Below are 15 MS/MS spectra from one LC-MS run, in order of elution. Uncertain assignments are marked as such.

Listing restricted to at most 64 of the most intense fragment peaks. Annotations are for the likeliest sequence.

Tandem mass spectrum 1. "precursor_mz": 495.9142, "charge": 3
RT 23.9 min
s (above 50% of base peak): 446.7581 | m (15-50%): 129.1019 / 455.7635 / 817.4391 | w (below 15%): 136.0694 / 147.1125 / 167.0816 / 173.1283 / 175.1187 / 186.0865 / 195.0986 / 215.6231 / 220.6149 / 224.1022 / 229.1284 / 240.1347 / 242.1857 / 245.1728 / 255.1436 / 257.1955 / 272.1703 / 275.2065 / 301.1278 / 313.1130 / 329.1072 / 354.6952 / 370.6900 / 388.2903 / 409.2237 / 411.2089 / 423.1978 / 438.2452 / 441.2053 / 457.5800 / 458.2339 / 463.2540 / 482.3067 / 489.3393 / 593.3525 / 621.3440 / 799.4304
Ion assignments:
y1-H2O	129.1019
y1	147.1125
b4-H2O^2+	220.6149
b2-NH3	240.1347
y4^2+	245.1728
y2-H2O	257.1955
y2	275.2065
y3	388.2903
y8-H3PO4^2+	409.2237
b4-NH3	441.2053
b4	458.2339
p-H3PO4^3+	463.2540
y4	489.3393
y8-H3PO4	817.4391
Peptide candidates:
- KQNSLGS(ph)SDTLKK (60%)
- KQNSLGSS(ph)DTLKK (40%)

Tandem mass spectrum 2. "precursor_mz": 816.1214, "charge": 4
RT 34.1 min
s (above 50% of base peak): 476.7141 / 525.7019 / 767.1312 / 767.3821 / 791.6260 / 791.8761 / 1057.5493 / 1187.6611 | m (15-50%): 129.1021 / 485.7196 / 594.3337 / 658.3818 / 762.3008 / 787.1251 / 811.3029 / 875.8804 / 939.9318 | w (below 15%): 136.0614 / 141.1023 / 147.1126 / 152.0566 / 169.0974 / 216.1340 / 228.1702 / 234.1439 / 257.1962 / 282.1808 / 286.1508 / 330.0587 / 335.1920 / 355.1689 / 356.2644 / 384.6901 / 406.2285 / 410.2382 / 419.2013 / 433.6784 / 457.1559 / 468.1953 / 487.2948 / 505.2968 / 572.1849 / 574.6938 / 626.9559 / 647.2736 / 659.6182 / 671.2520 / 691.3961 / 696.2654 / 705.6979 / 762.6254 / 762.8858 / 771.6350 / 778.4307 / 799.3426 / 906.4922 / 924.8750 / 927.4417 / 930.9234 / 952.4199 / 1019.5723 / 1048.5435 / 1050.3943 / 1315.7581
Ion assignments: no assignments
Peptide candidates: unidentified

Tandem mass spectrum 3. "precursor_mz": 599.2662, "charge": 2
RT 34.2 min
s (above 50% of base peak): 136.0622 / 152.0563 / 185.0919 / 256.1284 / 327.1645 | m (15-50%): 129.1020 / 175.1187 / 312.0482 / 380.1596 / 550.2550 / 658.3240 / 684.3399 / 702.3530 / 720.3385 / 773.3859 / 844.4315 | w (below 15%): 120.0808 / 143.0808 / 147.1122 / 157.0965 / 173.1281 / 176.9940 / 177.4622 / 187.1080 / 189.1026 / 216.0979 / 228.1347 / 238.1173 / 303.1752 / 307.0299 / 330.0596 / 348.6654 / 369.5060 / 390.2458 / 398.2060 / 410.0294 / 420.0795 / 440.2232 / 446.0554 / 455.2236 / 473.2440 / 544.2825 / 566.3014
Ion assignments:
internal-AA	143.0808
a2	157.0965
y1	175.1187
b2	185.0919
a3	228.1347
b3-H2O	238.1173
b3	256.1284
y2	303.1752
b4	327.1645
b5	398.2060
b6	455.2236
y4-H3PO4	473.2440
y5-H3PO4	544.2825
y7-H3PO4	702.3530
y8-H3PO4	773.3859
y9-H3PO4	844.4315
Peptide candidates:
- (ac)-AAAAAGTATS(ph)QR (60%)
- (ac)-AAAAAGTAT(ph)SQR (35%)

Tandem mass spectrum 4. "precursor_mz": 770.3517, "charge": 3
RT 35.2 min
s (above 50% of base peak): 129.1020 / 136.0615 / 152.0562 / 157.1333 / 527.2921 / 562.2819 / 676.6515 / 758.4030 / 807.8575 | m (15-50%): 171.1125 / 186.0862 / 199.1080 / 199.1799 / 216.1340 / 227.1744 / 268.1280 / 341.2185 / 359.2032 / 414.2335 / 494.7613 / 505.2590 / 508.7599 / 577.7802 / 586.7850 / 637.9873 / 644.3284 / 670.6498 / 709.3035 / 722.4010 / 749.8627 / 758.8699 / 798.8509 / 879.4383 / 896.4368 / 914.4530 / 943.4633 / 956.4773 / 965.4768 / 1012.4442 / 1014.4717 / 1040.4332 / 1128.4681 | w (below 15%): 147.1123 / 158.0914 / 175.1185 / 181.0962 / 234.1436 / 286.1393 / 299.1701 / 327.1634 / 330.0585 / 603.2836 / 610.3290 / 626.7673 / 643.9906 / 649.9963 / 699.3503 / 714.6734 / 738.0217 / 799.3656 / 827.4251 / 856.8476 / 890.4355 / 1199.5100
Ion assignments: no assignments
Peptide candidates: no peptide assigned

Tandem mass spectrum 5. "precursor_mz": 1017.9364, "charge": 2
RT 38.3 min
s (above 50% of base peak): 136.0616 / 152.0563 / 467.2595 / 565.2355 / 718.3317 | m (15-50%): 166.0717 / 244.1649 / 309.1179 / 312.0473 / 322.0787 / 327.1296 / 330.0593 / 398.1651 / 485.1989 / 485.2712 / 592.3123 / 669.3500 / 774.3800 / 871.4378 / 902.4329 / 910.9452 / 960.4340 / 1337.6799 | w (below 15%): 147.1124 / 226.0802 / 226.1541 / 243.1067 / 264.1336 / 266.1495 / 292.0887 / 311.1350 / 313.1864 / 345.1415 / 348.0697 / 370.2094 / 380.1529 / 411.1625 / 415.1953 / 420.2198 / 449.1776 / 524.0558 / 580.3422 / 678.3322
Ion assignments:
y1	147.1124
b2-NH3	226.0802
y2-H2O	226.1541
b2	243.1067
y2	244.1649
y3-H3PO4	313.1864
internal-PGS(ph)	322.0787
b3-NH3	327.1296
y4-H3PO4	370.2094
b4-NH3	398.1651
y3	411.1625
b4	415.1953
y5-H3PO4	467.2595
b5-NH3	485.1989
y5	565.2355
y6-H3PO4	580.3422
y14-H3PO4^2+	718.3317
Peptide candidates:
- QNTASPGSPVNS(ph)HLPGS(ph)PK (55%)
- QNTASPGS(ph)PVNSHLPGS(ph)PK (45%)

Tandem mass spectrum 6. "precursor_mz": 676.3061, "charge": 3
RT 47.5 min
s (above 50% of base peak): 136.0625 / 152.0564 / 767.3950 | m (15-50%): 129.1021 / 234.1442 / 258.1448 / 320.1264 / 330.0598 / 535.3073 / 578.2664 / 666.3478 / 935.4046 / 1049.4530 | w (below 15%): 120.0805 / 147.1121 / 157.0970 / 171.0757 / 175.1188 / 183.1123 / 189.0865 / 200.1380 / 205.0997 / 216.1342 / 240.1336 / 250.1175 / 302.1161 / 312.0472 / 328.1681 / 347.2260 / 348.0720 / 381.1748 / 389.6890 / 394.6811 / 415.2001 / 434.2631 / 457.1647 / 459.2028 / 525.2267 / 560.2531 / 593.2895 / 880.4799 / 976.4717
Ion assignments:
imm F	120.0805
y1-H2O	129.1021
y1	147.1121
internal-TS-H2O	171.0757
internal-TS	189.0865
y2-H2O	216.1342
y2	234.1442
b2-H2O	240.1336
b2	258.1448
internal-MTS-H2O	302.1161
internal-MTS	320.1264
y3	347.2260
y4	434.2631
b10-H3PO4^2+	525.2267
y5	535.3073
b5	593.2895
y6	666.3478
y7	767.3950
y8	880.4799
b9-H3PO4	935.4046
b10-H3PO4	1049.4530
Peptide candidates:
- KETSFGS(ph)SENITMTSLSK (50%)
- KETSFGSS(ph)ENITMTSLSK (45%)

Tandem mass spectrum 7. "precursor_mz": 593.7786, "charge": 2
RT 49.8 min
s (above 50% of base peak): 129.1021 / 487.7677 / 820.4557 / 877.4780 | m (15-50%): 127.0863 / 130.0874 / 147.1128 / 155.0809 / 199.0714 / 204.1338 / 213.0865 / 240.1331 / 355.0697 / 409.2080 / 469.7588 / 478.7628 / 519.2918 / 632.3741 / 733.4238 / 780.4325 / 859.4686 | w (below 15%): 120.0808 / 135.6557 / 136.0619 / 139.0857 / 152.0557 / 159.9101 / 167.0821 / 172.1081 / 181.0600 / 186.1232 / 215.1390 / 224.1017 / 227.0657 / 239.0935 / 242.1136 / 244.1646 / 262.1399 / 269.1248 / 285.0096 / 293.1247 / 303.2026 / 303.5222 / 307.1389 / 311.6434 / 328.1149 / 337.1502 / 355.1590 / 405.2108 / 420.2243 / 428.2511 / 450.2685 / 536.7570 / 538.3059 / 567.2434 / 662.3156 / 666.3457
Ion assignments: no assignments
Peptide candidates: unassigned

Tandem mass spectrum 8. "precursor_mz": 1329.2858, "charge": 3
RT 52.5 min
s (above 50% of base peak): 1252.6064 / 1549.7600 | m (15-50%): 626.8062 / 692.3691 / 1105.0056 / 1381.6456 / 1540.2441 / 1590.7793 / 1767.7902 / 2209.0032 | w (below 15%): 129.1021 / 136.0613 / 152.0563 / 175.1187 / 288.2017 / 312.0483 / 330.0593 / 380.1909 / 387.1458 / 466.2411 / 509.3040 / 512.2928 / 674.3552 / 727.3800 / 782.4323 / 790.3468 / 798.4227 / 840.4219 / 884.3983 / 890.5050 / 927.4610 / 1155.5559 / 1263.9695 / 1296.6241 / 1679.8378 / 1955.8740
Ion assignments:
y1	175.1187
y2	288.2017
b4-H3PO4	380.1909
internal-PPRD	466.2411
y4	512.2928
y11^2+	626.8062
y6	727.3800
b7-H3PO4	790.3468
y7	798.4227
b15-H3PO4^2+	840.4219
y16^2+	884.3983
y8	927.4610
y21^2+	1105.0056
y10	1155.5559
y11	1252.6064
p-H3PO4^3+	1296.6241
y12	1381.6456
y29^2+	1549.7600
b15-H3PO4	1679.8378
y16	1767.7902
y18	1955.8740
y21	2209.0032
Peptide candidates:
- NS(ph)PVTKT(ph)PPRDLPTIPGVTSPSSDEPPMEASQSHLR (55%)
- NS(ph)PVT(ph)KTPPRDLPTIPGVTSPSSDEPPMEASQSHLR (30%)

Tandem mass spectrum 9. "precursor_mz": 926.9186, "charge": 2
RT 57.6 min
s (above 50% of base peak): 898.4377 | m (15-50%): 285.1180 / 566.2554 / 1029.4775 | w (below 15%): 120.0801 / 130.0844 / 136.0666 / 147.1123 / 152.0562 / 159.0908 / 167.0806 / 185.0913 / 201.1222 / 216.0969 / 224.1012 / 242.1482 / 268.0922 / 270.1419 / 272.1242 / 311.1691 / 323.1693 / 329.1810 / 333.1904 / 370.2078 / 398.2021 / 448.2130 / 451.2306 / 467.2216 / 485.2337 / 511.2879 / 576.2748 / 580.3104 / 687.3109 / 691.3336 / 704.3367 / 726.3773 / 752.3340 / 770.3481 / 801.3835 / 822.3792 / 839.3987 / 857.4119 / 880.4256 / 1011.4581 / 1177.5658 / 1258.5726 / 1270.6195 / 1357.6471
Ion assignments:
y1-NH3	130.0844
y1	147.1123
imm W	159.0908
internal-LS	201.1222
b2	216.0969
internal-LQ	242.1482
b3-H3PO4	285.1180
internal-SLQ-H2O	311.1691
internal-PPQ	323.1693
internal-SLQ	329.1810
y2	333.1904
b4-H3PO4	398.2021
y3	448.2130
internal-PPQQ	451.2306
b5-H3PO4	485.2337
internal-PPQQD	566.2554
y4	576.2748
y5-NH3	687.3109
y5	704.3367
b7-H3PO4	726.3773
internal-PPQQDW	752.3340
y6	801.3835
b8-H3PO4	857.4119
y7-H2O	880.4256
y7	898.4377
y8-H2O	1011.4581
y8	1029.4775
y10	1270.6195
y11	1357.6471
Peptide candidates:
- SQS(ph)LSLQMPPQQDWK (95%)

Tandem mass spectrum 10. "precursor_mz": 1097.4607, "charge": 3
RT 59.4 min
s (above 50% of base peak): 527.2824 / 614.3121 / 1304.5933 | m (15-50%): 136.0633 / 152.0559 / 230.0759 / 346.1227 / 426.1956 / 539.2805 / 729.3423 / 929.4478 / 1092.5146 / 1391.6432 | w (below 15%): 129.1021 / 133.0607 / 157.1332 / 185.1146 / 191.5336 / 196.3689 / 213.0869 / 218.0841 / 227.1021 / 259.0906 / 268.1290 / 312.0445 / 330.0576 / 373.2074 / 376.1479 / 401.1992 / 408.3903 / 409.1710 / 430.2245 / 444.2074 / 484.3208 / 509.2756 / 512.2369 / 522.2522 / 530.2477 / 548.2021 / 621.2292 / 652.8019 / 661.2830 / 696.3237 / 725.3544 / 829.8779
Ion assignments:
y1-H2O	129.1021
a2	157.1332
internal-PD	213.0869
internal-PE	227.1021
internal-EE	259.0906
internal-SEE	346.1227
y3	373.2074
internal-PDY	376.1479
b4	401.1992
y4	430.2245
y5-H2O	509.2756
b5-H2O	512.2369
y5	527.2824
b5	530.2477
y6	614.3121
y12^2+	652.8019
b6	661.2830
y13^2+	696.3237
y7	729.3423
y16-H3PO4^2+	829.8779
y9	929.4478
y10	1092.5146
y12	1304.5933
y13	1391.6432
Peptide candidates:
- ALSEEMADTLEEGSAS(ph)PTSPDYSLDSPGPEK (85%)

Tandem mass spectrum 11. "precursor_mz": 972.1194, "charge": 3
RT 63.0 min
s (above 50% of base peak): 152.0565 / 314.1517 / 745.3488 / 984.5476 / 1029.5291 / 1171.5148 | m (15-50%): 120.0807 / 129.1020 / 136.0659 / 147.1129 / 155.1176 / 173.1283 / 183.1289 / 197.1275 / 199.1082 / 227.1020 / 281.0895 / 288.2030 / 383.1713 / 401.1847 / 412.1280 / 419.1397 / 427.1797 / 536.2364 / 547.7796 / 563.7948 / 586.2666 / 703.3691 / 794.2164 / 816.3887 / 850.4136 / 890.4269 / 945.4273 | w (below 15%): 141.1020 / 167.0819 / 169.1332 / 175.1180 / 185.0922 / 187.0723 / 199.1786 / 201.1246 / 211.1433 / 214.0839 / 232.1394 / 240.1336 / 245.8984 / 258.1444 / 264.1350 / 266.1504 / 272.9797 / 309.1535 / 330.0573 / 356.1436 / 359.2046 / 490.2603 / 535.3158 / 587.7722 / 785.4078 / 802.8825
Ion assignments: no assignments
Peptide candidates: no reliable match

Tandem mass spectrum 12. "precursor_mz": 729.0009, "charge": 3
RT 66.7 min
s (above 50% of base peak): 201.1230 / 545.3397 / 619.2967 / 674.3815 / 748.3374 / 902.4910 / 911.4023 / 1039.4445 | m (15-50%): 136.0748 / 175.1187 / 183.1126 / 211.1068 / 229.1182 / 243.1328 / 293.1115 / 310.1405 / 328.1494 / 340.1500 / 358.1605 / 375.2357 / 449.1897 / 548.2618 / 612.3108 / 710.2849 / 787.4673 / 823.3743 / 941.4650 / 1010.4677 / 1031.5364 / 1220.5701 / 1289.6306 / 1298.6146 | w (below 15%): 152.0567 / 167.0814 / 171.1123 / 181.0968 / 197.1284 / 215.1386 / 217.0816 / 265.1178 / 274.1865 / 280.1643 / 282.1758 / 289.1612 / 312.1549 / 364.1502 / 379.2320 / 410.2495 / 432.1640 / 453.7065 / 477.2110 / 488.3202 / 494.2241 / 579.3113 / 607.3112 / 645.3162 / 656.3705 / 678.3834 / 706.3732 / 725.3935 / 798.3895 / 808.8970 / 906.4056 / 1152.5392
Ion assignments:
imm Y	136.0748
internal-AV	171.1123
y1	175.1187
a2	201.1230
b2-H2O	211.1068
internal-EL-CO	215.1386
b2	229.1182
internal-EL	243.1328
internal-YE-CO	265.1178
y2	289.1612
internal-YE	293.1115
internal-PTE-H2O	310.1405
internal-PTE	328.1494
b3-H2O	340.1500
b3	358.1605
internal-YEA	364.1502
y3-NH3	432.1640
y3	449.1897
internal-PS(ph)LV	477.2110
y4	548.2618
y5	619.2967
y11-H3PO4^2+	645.3162
y6	748.3374
b7	798.3895
y14-H3PO4^2+	808.8970
y7	911.4023
y8	1010.4677
y11-H3PO4	1289.6306
Peptide candidates:
- EVELPTEPS(ph)LVYEAVC(cam)NR (99%)

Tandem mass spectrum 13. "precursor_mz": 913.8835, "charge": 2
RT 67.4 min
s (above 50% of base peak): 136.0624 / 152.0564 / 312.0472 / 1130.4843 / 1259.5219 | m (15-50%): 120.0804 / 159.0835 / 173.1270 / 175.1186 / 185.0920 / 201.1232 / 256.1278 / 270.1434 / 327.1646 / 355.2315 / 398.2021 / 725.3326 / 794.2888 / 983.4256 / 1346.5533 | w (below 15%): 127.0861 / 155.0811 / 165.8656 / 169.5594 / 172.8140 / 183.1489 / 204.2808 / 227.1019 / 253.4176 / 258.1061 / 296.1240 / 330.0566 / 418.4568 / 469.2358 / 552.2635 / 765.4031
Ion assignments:
imm F	120.0804
a2	173.1270
y1	175.1186
b2	201.1232
b3-H3PO4	270.1434
y6	725.3326
y8	983.4256
y9	1130.4843
y10	1259.5219
y11	1346.5533
Peptide candidates:
- SLS(ph)LSEFEEGSYGWR (85%)
- S(ph)LSLSEFEEGSYGWR (15%)

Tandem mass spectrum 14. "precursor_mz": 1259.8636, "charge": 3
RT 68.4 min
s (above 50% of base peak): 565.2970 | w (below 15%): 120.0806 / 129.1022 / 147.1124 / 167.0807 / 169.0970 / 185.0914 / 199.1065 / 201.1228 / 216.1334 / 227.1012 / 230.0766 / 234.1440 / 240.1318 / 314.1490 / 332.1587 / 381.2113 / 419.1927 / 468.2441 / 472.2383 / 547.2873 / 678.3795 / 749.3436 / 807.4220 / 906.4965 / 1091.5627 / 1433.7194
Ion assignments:
imm F	120.0806
y1-H2O	129.1022
y1	147.1124
internal-PS-H2O	167.0807
internal-PS	185.0914
a2	201.1228
y2-H2O	216.1334
internal-ND	230.0766
y2	234.1440
internal-PSF-H2O	314.1490
internal-PSF	332.1587
y3	381.2113
internal-PSFS	419.1927
y4	468.2441
b4	472.2383
y5-H2O	547.2873
y5	565.2970
y6	678.3795
b6	749.3436
y7	807.4220
y8	906.4965
y10	1091.5627
y13	1433.7194
Peptide candidates:
- VEKDYNDLFDGDDM(ox)S(ph)NAGDFLNDNAVEIPSFSK (90%)

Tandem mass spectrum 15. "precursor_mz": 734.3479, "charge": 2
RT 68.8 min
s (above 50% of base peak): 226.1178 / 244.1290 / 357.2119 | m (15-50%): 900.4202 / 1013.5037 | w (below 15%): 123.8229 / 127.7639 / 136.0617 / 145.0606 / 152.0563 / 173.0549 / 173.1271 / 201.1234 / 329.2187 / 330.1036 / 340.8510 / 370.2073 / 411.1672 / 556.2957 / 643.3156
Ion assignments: no assignments
Peptide candidates: no confident match

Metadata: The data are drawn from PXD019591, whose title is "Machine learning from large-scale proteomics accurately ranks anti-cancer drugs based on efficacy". Organism of origin: Homo sapiens. Conditions of this sample: material: cancer cell line. Proteins were subjected to digestion with trypsin. The instrument in this experiment was Q Exactive Plus.